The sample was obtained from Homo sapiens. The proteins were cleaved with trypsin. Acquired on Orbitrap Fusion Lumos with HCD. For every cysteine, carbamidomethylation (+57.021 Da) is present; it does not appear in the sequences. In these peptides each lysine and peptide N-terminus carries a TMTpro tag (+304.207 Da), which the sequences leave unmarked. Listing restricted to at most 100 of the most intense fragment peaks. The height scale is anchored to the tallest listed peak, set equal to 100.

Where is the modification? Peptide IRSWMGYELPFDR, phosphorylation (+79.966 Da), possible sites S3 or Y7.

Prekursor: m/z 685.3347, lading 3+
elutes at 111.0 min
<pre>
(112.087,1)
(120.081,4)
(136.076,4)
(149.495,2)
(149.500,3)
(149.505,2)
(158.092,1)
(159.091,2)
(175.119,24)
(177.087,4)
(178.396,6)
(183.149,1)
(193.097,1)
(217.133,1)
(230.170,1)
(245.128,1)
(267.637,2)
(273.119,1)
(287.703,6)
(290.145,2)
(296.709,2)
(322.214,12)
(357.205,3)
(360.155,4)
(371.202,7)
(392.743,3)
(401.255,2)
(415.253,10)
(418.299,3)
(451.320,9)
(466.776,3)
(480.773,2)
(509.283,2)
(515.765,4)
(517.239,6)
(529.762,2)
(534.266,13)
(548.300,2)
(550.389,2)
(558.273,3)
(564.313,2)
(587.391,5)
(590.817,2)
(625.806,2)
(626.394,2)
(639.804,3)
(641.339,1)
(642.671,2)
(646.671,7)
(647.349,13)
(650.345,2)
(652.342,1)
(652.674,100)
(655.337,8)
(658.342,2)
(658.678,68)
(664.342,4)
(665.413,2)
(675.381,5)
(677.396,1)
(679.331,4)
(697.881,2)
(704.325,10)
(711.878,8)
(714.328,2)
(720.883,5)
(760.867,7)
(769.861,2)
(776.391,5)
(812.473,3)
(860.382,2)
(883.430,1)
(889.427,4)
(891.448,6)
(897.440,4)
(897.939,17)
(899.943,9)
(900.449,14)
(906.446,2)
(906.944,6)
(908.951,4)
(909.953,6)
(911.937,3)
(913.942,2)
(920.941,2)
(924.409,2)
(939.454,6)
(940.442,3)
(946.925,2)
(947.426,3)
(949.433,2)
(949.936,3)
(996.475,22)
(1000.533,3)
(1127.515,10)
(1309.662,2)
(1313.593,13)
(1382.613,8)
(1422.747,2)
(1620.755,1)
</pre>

Answer: S3 (IRS[+79.9663]WMGYELPFDR). S3, not Y7, is consistent with y8 at 996.475, y9 at 1127.515 and y10 at 1313.593.

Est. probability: 0.99
Marked peaks:
* 112.087 = imm. R-NH3
* 120.081 = imm. F
* 136.076 = imm. Y
* 158.092 = y1-NH3
* 159.091 = imm. W
* 175.119 = y1
* 217.133 = internal PF-CO
* 245.128 = internal PF
* 267.637 = y4 2+
* 273.119 = y2-NH3
* 287.703 = b2 2+
* 290.145 = y2
* 322.214 = b3-H3PO4 2+
* 360.155 = internal PFD
* 371.202 = b3 2+
* 415.253 = b4-H3PO4 2+
* 418.299 = b1
* 480.773 = b5-H3PO4 2+
* 509.283 = b6-H3PO4 2+
* 517.239 = y4-NH3
* 529.762 = b5 2+
* 534.266 = y4
* 558.273 = b6 2+
* 590.817 = b7-H3PO4 2+
* 639.804 = b7 2+
* 647.349 = y5
* 652.674 = p-H3PO4 3+
* 655.337 = b8-H3PO4 2+
* 679.331 = p-H2O 3+
* 704.325 = b8 2+
* 711.878 = b9-H3PO4 2+
* 760.867 = b9 2+
* 769.861 = y12-H3PO4 2+
* 776.391 = y6
* 891.448 = b12-H3PO4 2+
* 939.454 = y7
* 940.442 = b12 2+
* 996.475 = y8
* 1127.515 = y9
* 1309.662 = b8-H3PO4
* 1313.593 = y10
* 1382.613 = y11-H3PO4
* 1422.747 = b9-H3PO4